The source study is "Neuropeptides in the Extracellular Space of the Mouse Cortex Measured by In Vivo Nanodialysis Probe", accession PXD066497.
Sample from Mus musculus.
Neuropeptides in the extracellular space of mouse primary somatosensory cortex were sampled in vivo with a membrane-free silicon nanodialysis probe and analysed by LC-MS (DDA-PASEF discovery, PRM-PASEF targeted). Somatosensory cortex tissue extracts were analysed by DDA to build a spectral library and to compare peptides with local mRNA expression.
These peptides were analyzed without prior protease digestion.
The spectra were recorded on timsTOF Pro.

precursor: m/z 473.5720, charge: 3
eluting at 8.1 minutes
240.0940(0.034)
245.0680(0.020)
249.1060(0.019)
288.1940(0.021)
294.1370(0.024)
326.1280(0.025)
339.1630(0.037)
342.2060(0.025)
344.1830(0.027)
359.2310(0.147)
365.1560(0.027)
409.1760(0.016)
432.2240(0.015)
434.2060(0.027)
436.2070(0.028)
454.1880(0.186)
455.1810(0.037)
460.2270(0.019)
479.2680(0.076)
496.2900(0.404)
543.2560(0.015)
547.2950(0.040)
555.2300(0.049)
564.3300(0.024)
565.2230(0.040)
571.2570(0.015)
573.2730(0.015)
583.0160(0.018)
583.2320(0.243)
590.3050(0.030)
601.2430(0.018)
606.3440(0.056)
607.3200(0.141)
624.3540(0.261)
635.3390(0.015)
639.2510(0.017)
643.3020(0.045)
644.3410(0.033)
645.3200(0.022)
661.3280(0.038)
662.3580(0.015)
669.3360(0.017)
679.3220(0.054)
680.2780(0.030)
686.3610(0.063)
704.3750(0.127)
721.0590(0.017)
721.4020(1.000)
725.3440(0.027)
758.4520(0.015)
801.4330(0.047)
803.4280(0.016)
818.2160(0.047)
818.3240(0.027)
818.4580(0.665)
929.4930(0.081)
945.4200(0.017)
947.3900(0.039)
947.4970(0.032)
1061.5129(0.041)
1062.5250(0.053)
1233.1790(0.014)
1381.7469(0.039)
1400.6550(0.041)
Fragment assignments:
mz,ion
240.09,b2-H2O
339.16,b3-H2O
454.19,b4-H2O
460.23,internal PPQH
479.27,y4-NH3
496.29,y4
547.30,internal PQHAL
583.23,b5-H2O
601.24,b5
607.32,y5-NH3
624.35,y5
680.28,b6-H2O
704.38,y6-NH3
721.40,y6
801.43,y7-NH3
818.46,y7
929.49,y8-H2O
947.50,y8
1062.53,y9
Hits:
1. QEVDEPPQHALR (99%)
Formula: C60H95N19O21 | Monoisotopic mass: 1417.6950 Da | Cleavages seen: 6 of 11 | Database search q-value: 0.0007 | Species: Mus musculus | Precursor neutral mass: 1417.694 Da | Residues the ladder does not order: Q1-V3, H9-R12